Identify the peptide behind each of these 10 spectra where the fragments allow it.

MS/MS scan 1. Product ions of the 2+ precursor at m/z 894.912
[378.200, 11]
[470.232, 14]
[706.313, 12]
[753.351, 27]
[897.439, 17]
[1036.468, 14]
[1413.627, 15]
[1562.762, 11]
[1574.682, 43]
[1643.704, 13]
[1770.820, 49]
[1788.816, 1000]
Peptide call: TIYFSGHETPGEGEHK (prob. 0.90)
Molecular formula: C79H113N21O27
Calculated mass: 1787.8115 Da
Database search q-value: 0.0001
Matched peaks:
mz,ion
378.20,b3
470.23,y4
706.31,y13++
753.35,y7
1036.47,b9
1574.68,y14
1788.82,precursor

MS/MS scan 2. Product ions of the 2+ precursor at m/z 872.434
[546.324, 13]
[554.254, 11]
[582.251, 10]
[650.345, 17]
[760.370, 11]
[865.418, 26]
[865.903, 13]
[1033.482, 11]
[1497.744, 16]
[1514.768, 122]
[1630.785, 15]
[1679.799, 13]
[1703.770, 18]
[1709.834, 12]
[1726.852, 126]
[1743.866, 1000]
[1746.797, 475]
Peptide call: IDSEHSSDTLLATLNK (prob. 0.80)
Matched peaks:
mz,ion
546.32,y5
554.25,a5
582.25,b5
650.35,y12++
1497.74,y14-H2O
1630.79,y15
1743.87,precursor

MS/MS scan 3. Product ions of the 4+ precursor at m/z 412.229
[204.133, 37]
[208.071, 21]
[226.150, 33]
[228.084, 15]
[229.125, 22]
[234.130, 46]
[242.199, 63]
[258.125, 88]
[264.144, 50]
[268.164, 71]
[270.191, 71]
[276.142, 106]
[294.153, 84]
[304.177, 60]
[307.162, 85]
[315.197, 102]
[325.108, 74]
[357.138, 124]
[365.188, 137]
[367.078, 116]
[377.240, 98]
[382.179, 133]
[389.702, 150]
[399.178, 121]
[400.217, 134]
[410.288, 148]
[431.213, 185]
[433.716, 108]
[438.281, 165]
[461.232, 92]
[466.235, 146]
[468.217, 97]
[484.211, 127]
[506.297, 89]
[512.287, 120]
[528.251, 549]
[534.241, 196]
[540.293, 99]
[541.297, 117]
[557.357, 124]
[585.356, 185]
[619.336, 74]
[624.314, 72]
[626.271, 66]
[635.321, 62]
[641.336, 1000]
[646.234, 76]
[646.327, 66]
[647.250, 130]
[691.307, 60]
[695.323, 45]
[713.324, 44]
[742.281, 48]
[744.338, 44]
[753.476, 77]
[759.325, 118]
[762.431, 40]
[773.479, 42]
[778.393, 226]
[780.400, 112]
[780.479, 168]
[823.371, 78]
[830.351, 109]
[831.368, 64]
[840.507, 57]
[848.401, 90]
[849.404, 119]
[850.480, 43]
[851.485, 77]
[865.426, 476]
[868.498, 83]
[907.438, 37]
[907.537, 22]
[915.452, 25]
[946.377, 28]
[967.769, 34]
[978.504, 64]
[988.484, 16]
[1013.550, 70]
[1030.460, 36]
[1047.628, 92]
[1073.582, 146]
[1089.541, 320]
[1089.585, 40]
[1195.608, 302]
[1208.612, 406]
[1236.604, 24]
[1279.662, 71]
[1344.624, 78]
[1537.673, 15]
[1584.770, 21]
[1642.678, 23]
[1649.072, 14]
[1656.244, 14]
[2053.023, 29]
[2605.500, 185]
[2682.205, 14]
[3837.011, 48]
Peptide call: RLPAFT[Dehydrated]LSHLESHR (prob. 0.90)
Molecular formula: C74H116N24O19
Calculated mass: 1644.8849 Da
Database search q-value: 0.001
Matched peaks:
mz,ion
242.20,a2
270.19,b2
382.18,y3-NH3
389.70,y6++
410.29,a4
438.28,b4
512.29,internal PAFT[Dehydrated]L
528.25,y4
557.36,a5
585.36,b5
624.31,y5-NH3
641.34,y5
778.39,y6
840.51,a8
848.40,y7-NH3
850.48,b8-H2O
851.49,b8-NH3
865.43,y7
868.50,b8
978.50,y8
1208.61,y10
1279.66,y11

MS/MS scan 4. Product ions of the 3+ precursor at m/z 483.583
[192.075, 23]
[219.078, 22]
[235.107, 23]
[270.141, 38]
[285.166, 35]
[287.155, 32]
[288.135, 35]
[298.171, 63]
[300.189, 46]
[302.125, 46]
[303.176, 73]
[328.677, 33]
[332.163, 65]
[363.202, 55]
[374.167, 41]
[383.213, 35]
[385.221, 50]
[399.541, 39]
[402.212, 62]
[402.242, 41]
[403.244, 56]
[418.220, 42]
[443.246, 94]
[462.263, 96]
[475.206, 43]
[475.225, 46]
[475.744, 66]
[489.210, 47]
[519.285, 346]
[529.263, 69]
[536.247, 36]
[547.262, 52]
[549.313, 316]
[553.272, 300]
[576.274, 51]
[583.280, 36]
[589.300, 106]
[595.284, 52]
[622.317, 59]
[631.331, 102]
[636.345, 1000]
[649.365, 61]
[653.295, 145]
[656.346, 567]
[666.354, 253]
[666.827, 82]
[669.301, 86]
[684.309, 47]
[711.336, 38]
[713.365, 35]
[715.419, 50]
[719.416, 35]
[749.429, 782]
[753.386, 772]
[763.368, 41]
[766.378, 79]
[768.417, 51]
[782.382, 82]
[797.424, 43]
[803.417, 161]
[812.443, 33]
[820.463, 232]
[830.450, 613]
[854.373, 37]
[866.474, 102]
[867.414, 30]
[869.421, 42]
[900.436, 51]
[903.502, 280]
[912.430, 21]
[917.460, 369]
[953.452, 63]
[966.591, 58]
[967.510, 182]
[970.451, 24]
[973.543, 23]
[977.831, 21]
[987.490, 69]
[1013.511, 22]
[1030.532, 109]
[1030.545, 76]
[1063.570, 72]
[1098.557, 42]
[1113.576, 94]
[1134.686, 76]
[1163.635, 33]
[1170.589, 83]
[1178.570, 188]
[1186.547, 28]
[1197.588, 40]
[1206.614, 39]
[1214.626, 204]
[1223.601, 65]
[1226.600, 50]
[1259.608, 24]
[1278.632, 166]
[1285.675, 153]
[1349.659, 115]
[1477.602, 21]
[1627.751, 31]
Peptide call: VATM[Oxidation]LNFHGVSTR (prob. 0.99)
Molecular formula: C62H101N19O19S
Calculated mass: 1447.7242 Da
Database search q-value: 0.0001
Matched peaks:
mz,ion
328.68,y6++
363.20,y3
402.21,y7++
462.26,y4
519.29,y5
589.30,y10++
656.35,y6
666.83,y12-NH3++
803.42,y7
900.44,y8-NH3
912.43,b8-H2O
917.46,y8
970.45,b9-NH3
987.49,b9
1013.51,y9-NH3
1030.55,y9
1113.58,y10-CH4SO
1214.63,y11-CH4SO
1278.63,y11
1349.66,y12

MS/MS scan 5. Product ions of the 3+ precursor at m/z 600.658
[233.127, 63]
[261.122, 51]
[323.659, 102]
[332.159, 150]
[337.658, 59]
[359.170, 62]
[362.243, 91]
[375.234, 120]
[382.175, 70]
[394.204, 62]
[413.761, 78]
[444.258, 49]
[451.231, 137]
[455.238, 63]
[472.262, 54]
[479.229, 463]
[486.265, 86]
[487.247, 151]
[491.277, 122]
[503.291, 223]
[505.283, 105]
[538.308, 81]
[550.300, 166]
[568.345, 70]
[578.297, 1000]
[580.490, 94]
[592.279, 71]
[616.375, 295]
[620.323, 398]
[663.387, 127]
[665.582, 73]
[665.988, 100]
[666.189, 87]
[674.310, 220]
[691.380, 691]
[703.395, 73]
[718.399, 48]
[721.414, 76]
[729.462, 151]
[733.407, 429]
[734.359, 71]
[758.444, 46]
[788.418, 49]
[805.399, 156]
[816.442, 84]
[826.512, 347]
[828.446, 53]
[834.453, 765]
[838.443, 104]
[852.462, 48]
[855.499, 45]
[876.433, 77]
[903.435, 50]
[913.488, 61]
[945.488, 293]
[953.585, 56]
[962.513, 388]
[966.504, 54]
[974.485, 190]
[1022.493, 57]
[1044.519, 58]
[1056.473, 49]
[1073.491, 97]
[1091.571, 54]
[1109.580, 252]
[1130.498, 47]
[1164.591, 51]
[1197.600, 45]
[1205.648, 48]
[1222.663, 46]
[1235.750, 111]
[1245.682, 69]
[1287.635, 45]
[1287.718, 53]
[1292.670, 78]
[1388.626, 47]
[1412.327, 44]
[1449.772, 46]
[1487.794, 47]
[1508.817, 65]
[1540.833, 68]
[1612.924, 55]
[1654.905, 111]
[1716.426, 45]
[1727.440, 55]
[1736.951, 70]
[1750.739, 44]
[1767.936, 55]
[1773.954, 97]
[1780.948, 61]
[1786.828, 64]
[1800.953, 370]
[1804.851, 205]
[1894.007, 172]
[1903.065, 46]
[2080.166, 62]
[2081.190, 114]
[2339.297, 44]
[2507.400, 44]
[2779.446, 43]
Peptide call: PYAFVIFQTIEESKK (prob. 0.99)
Molecular formula: C86H130N18O24
Calculated mass: 1798.9505 Da
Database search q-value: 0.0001
Matched peaks:
mz,ion
233.13,a2
261.12,b2
332.16,b3
362.24,y3
382.18,internal YAF
451.23,a4
479.23,b4
491.28,y4
550.30,a5
578.30,b5
620.32,y5
663.39,a6
691.38,b6
733.41,y6
816.44,y7-H2O
834.45,y7
838.44,b7
945.49,y8-NH3
962.51,y8
966.50,b8
1091.57,y9-H2O
1109.58,y9
1205.65,y10-NH3
1222.66,y10

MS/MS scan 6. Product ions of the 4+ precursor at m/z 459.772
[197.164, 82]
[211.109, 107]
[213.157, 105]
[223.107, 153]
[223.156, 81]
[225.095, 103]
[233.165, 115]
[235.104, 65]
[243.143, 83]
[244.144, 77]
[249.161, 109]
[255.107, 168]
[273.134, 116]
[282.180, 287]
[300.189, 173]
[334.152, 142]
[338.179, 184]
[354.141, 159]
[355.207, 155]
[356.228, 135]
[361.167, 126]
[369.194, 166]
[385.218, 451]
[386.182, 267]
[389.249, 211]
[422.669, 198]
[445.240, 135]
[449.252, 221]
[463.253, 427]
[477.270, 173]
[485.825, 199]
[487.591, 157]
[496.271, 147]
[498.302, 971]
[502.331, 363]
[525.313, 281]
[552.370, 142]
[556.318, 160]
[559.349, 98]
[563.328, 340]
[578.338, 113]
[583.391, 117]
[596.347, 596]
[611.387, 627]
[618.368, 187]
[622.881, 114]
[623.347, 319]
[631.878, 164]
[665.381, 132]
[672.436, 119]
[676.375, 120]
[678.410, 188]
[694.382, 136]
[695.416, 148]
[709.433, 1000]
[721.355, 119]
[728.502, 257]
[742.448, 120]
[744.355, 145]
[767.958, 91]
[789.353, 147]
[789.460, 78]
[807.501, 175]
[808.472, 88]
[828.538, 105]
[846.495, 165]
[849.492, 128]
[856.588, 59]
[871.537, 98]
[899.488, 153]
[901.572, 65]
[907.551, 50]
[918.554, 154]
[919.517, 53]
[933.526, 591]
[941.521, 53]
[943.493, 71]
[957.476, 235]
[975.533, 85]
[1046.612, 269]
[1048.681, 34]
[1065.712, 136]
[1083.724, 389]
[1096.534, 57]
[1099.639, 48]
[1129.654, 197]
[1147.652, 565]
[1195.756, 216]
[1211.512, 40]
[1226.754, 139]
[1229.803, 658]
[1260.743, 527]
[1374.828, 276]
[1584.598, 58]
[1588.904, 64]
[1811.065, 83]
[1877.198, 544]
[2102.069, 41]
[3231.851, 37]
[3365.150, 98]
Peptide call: IVSYLLTLSHLAAVAHK (prob. 0.99)
Molecular formula: C86H142N22O22
Calculated mass: 1835.0669 Da
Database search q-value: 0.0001
Matched peaks:
mz,ion
213.16,b2
282.18,b3-H2O
300.19,b3
338.18,y3-NH3
355.21,y3
445.24,b4-H2O
463.25,b4
477.27,internal SYLL
525.31,y5
596.35,y6
678.41,y13-H2O++
709.43,y7
767.96,b15-H2O++
846.50,y8
933.53,y9
1046.61,y10
1129.65,y11-H2O
1147.65,y11
1260.74,y12

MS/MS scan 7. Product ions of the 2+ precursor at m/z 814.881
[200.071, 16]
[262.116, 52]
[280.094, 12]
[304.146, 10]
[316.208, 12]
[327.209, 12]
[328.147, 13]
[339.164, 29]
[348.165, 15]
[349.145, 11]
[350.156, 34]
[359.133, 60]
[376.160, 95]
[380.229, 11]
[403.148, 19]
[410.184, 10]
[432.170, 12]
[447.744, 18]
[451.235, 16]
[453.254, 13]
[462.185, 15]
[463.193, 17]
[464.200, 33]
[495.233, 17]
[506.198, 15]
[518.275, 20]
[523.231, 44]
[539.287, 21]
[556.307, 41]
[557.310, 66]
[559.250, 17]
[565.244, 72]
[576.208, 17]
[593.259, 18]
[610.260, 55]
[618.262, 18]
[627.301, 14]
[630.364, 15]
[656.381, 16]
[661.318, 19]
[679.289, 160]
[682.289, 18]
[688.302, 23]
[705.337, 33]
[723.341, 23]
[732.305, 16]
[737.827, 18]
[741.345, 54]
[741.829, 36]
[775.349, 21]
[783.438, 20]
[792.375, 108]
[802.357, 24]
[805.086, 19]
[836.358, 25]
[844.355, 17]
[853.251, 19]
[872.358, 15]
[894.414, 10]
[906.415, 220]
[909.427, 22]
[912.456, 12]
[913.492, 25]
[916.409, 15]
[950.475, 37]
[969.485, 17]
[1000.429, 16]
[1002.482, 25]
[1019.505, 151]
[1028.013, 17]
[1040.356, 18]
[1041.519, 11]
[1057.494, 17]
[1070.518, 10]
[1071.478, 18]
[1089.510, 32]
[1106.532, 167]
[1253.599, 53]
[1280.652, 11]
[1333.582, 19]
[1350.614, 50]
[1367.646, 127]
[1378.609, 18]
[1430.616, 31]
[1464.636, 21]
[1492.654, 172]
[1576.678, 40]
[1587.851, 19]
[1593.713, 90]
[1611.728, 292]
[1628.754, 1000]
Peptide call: FNNFSLNLNTNHGH (prob. 0.99)
Molecular formula: C71H101N23O22
Calculated mass: 1627.7492 Da
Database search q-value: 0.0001
Matched peaks:
mz,ion
262.12,b2
348.17,a3
350.16,y3
359.13,b3-NH3
376.16,b3
463.19,internal NNFS
464.20,y4
495.23,a4
506.20,b4-NH3
523.23,b4
565.24,y5
610.26,b5
627.30,y11++
679.29,y6
705.34,b6-H2O
723.34,b6
741.35,y13++
775.35,y7-NH3
792.38,y7
906.42,y8
950.48,b8
1002.48,y9-NH3
1019.51,y9
1089.51,y10-NH3
1106.53,y10
1253.60,y11
1350.61,y12-NH3
1367.65,y12
1464.64,y13-NH3
1628.75,precursor

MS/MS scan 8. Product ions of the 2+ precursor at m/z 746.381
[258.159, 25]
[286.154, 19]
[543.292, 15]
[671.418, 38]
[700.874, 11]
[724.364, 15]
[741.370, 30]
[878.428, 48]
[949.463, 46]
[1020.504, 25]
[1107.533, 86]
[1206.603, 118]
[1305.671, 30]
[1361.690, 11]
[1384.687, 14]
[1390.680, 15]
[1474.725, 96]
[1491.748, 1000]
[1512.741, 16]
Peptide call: REVASTPASSFPSR (prob. 0.60)
Matched peaks:
mz,ion
258.16,a2
286.15,b2
543.29,b5
724.36,b7-NH3
741.37,b7
949.46,y9
1107.53,y11
1206.60,y12
1491.75,precursor

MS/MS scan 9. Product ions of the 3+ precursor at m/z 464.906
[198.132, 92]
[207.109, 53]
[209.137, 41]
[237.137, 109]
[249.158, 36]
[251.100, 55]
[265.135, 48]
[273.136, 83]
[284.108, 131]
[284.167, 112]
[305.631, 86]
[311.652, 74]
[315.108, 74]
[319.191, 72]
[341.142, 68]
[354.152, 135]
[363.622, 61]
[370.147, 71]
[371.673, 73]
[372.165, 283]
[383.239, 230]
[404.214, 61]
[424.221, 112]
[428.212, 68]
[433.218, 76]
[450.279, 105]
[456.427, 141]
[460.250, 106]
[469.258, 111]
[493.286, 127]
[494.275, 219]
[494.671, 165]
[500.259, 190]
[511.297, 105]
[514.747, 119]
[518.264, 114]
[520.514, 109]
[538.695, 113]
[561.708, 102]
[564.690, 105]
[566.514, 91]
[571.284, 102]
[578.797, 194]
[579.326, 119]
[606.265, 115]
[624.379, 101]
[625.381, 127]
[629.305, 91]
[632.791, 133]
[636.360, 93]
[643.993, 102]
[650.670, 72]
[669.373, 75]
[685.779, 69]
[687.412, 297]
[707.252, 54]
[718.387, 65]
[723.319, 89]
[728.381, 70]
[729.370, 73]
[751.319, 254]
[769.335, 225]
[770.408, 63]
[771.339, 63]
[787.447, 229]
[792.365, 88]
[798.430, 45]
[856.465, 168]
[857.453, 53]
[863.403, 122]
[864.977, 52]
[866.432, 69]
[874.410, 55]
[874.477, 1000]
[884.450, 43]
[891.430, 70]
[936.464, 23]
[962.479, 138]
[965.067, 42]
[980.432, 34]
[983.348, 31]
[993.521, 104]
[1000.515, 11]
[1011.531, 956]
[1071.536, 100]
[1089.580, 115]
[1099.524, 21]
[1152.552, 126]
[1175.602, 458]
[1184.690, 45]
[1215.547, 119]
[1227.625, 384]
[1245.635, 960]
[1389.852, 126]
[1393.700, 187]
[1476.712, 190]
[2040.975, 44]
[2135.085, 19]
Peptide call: FAYHSYLQVHK (prob. 0.99)
Molecular formula: C67H93N17O16
Calculated mass: 1391.6986 Da
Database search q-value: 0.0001
Matched peaks:
mz,ion
251.10,internal SY
284.17,y2
372.17,internal AYH
383.24,y3
493.29,y4-H2O
494.28,y4-NH3
511.30,y4
578.80,y9-H2O++
606.27,b5
624.38,y5
751.32,b6-H2O
769.34,b6
770.41,y6-NH3
787.45,y6
856.47,y7-H2O
857.45,y7-NH3
874.48,y7
993.52,y8-H2O
1011.53,y8
1227.63,y10-H2O
1245.64,y10

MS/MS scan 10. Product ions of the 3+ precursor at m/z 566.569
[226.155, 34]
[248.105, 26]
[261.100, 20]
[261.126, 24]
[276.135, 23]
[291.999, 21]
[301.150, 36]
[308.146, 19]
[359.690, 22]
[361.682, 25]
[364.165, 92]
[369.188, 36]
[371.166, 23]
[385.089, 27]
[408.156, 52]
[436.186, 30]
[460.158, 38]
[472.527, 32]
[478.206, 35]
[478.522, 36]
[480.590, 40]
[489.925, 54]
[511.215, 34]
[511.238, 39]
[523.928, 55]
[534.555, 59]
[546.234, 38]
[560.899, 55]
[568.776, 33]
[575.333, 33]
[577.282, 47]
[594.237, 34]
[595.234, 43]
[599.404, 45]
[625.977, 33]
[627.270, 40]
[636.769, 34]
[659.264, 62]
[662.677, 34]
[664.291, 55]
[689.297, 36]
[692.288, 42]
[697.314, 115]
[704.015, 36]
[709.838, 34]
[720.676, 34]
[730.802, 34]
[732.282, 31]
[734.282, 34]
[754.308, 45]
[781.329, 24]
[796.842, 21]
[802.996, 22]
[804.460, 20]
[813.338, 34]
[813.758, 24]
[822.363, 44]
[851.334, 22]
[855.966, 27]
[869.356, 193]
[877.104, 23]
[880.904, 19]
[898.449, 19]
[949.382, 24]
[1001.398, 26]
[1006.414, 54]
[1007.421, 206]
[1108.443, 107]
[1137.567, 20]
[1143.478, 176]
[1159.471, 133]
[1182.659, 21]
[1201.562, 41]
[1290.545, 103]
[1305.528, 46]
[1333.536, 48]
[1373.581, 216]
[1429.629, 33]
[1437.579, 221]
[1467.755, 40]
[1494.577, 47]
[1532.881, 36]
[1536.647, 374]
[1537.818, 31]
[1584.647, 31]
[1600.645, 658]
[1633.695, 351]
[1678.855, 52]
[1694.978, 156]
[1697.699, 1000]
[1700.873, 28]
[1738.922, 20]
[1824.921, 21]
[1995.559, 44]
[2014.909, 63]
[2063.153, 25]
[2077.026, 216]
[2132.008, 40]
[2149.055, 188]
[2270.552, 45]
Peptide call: PYM[Oxidation]FHHGDWFC[Carbamidomethyl]GK (prob. 0.99)
Molecular formula: C79H100N20O19S2
Calculated mass: 1696.6915 Da
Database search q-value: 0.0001
Matched peaks:
mz,ion
261.13,b2
364.17,y3
408.16,b3
511.24,y4
560.90,precursor-NH3+++
594.24,b9++
595.23,internal YM[Oxidation]FH
636.77,y10-H2O++
664.29,a5
692.29,b5
697.31,y5
822.36,b7-CH4SO
851.33,y7-H2O
869.36,y7
1001.40,b8
1006.41,y8
1143.48,y9
1290.55,y10
1373.58,y11-CH4SO
1437.58,y11
1494.58,b11
1536.65,y12-CH4SO
1600.65,y12
1697.70,precursor

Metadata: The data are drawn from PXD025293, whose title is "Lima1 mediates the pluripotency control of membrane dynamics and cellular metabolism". The sample derives from Mus musculus. Proximity-biotinylated lysates (1 mg) digested with LysC/trypsin; biotinylated peptides enriched with anti-biotin antibody beads; C18 Stage tips; nanoElute C18 90 min gradient; timsTOF Pro positive mode PASEF. Proteolytic enzyme: trypsin. Instrument = timsTOF Pro. Fragments with a clear isotope pattern were recalculated as singly charged ions.